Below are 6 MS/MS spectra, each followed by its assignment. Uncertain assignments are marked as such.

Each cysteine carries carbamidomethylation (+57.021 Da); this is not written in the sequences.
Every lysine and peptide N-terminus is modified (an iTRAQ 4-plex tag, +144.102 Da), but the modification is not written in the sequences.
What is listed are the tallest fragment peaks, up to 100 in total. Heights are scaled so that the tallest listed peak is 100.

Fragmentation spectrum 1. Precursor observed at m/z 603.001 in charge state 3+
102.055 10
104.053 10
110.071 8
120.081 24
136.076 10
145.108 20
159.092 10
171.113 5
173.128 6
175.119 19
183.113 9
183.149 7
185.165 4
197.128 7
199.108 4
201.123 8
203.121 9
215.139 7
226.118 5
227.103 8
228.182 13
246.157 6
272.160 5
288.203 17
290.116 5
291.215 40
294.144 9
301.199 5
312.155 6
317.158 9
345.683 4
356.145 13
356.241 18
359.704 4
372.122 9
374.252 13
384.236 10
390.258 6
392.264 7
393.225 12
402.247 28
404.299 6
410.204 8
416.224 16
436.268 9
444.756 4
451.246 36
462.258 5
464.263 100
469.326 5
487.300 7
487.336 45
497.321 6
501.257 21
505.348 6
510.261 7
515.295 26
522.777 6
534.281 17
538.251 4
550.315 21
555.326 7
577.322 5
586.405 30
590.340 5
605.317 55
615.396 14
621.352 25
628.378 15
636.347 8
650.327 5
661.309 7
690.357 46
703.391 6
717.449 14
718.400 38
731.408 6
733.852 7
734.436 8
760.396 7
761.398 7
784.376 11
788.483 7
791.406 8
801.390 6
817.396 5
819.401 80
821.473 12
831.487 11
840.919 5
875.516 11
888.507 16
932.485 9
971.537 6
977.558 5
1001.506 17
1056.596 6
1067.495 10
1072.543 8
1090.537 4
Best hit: unidentified

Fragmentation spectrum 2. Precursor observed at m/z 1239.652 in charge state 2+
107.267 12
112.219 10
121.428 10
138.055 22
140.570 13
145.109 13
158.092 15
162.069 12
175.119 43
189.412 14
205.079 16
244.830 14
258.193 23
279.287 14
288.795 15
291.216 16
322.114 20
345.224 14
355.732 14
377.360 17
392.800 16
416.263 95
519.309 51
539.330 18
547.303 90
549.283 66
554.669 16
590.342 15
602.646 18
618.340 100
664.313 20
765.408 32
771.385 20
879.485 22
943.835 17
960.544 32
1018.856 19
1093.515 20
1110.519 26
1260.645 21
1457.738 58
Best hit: LTGMAFRVPTPNVSVVDLTCR isolated at M+1
P(correct): 80%
Other contenders: LTGMAFRVPTPN[Deamidated]VSVVDLTCR (confidence 10%)
Either deamidation, or the instrument picked a heavier isotope.
Ions assigned under the best match: b5 618.340 | b3 416.263 | b4 547.303 | y4 549.283 | y13 1457.738 | a4 519.309 | y1 175.119 | b6 765.408 | b1 258.193 | y5 664.313 | a5 590.342 | y1-NH3 158.092 | intact tag 145.109

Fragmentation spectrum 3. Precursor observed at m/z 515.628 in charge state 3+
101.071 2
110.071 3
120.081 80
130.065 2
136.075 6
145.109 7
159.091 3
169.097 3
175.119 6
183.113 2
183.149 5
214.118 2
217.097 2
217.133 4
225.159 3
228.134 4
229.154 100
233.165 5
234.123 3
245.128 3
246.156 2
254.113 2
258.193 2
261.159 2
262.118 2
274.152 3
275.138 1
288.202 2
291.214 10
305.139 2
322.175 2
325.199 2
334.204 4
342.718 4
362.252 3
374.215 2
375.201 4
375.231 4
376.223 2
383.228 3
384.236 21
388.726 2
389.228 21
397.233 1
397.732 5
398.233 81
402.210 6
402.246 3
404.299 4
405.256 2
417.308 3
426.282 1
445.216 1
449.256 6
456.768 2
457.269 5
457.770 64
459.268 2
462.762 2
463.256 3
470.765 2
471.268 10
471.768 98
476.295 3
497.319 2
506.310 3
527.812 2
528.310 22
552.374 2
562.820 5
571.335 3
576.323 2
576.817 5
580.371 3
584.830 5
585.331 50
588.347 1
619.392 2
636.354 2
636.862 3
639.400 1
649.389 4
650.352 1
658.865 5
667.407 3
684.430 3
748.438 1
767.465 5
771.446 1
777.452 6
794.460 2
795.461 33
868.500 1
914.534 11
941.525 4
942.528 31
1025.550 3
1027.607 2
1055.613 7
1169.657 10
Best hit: KYSQFINFPI
P(correct): 99%
PTMs: only the fixed ones
Calculated monoisotopic mass: 1543.8642 Da
Cleavages seen: 8 of 9
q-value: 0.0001
Ions assigned: y2 229.154 | b5²⁺ 471.768 | b4²⁺ 398.233 | imm F 120.081 | b7²⁺ 585.331 | b4 795.461 | b5 942.528 | b6²⁺ 528.310 | b4-H2O²⁺ 389.228 | a5 914.534 | b7 1169.657 | intact tag 145.109 | b6 1055.613 | imm Y 136.075 | b4-H2O 777.452 | internal FI-CO 233.165 | b7-NH3²⁺ 576.817 | a4 767.465 | b8²⁺ 658.865 | b3²⁺ 334.204 | internal IN 228.134 | internal FP-CO 217.133 | b3-H2O 649.389 | internal FIN 375.201 | b5-NH3²⁺ 463.256 | b2 580.371 | b3 667.407 | b1 417.308 | internal NF-CO 234.123 | internal FP 245.128 | b5-H2O²⁺ 462.762 | a2 552.374 | internal NF 262.118 | y3 376.223 | b7-H2O²⁺ 576.323 | b3-H2O²⁺ 325.199 | internal FI 261.159 | imm Q 101.071 | b8-NH3²⁺ 650.352

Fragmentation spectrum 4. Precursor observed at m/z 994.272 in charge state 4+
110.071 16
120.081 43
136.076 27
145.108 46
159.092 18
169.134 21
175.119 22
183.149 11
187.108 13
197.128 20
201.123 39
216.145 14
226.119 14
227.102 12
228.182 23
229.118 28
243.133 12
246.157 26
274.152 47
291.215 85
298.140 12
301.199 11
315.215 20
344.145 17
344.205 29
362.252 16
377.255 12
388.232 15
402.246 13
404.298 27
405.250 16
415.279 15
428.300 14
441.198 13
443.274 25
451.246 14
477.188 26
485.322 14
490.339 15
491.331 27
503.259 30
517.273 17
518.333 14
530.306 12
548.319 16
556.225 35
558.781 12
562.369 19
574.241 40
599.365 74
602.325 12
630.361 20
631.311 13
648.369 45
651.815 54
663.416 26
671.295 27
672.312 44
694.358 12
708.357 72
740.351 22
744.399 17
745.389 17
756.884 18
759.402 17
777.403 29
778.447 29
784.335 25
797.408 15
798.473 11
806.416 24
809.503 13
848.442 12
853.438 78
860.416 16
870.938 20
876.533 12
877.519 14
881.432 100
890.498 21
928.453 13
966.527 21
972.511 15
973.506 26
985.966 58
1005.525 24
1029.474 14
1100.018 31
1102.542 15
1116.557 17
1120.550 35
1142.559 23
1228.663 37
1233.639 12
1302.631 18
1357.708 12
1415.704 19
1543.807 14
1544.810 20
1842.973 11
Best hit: GLLGNPICSPEYWKPSTFGGDVGFNLVN[Deamidated]TASLK isolated at M+2
P(correct): 80%
Ions assigned: y1 291.215 | b5 599.365 | intact tag 145.108 | imm F 120.081 | y6 778.447 | imm Y 136.076 | y3 491.331 | y2 404.298 | y5 663.416 | b2 315.215 | y4 562.369 | imm W 159.092 | y7 877.519 | b4 485.322 | b3 428.300 | b7 809.503

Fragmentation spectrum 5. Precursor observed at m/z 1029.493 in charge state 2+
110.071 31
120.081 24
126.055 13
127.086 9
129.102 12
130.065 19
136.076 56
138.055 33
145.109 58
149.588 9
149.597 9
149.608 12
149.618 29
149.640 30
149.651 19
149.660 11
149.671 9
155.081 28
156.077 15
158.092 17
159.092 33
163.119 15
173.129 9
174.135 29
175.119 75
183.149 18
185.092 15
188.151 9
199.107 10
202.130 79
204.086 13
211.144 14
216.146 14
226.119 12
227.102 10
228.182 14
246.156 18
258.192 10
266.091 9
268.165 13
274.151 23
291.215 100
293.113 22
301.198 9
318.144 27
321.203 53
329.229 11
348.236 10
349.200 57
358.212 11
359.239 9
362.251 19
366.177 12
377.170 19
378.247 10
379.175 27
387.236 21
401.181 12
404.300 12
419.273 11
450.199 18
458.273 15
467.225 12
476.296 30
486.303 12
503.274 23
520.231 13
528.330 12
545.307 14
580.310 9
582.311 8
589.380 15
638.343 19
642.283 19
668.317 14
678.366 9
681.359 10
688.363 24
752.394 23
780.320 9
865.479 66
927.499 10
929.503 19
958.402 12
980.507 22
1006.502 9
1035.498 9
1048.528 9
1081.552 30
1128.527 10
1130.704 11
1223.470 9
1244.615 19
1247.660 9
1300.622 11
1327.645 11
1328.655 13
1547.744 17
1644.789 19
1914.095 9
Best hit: GFPGYM[Oxidation]YTDLATIYER isolated at M+1
P(correct): 95%
PTMs: oxidation on M6
Calculated monoisotopic mass: 2055.9734 Da
Cleavages seen: 12 of 15
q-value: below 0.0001
Ions assigned: b1 202.130 | y1 175.119 | y7 865.479 | intact tag 145.109 | b2 349.200 | imm Y 136.076 | a2 321.203 | y9 1081.552 | a1 174.135 | internal PGY 318.144 | imm F 120.081 | y6 752.394 | b4 503.274 | y8 980.507 | y10 1244.615 | y14-CH4SO 1644.789 | y3-NH3 450.199 | y1-NH3 158.092 | y13-CH4SO 1547.744 | y11-CH4SO M+1 1328.655 | y3 467.225 | y11-CH4SO 1327.645 | y5 681.359 | y4 580.310

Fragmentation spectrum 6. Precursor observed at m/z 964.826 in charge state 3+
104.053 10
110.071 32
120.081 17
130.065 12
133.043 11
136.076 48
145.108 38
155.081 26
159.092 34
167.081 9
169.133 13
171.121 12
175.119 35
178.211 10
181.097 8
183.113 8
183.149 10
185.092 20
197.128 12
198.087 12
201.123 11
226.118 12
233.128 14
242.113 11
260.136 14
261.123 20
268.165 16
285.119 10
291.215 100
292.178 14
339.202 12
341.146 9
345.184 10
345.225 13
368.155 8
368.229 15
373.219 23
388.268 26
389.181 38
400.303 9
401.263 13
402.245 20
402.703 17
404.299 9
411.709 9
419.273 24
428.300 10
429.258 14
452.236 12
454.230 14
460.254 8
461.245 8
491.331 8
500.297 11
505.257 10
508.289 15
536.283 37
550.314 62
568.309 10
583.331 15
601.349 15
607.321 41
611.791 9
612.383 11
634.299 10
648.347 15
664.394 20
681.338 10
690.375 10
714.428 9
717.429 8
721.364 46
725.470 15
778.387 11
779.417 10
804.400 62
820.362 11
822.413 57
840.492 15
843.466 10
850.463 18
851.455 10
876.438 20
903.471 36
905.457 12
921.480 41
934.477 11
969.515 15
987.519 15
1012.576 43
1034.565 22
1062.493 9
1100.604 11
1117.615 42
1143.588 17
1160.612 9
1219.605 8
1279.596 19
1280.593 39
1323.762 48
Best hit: DLYANTVLSGGTTMYPGIADRMQK isolated at M+2
P(correct): 45%
Other contenders: DLYANTVLSGGTTMYPGLADRMQK isolated at M+2 (confidence 45%)
Leucine and isoleucine cannot be told apart here.
Ions assigned under the best match: y1 291.215 | y3 550.314 | b6-H2O 804.400 | b6 822.413 | imm Y 136.076 | b5 721.364 | b7 921.480 | b4 607.321 | intact tag 145.108 | b3 536.283 | b7-H2O 903.471 | y2 419.273 | b2 373.219 | b8 1034.565 | y15-H2O²⁺ 876.438 | y2-NH3 402.245 | internal PGI 268.165 | a3 508.289 | internal PGIAD 454.230 | b1 260.136 | y2-H2O 401.263 | a2 345.225 | internal PGIA 339.202 | imm M 104.053 | b10-H2O 1160.612

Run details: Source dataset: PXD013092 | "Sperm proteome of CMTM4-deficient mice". The sample was taken from Mus musculus. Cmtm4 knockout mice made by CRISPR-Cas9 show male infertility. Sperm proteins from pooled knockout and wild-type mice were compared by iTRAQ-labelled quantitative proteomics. The sample: material: sperm; itraq mix: Cmtm4 knockout and wild type. Protease: trypsin. Recorded on Q Exactive.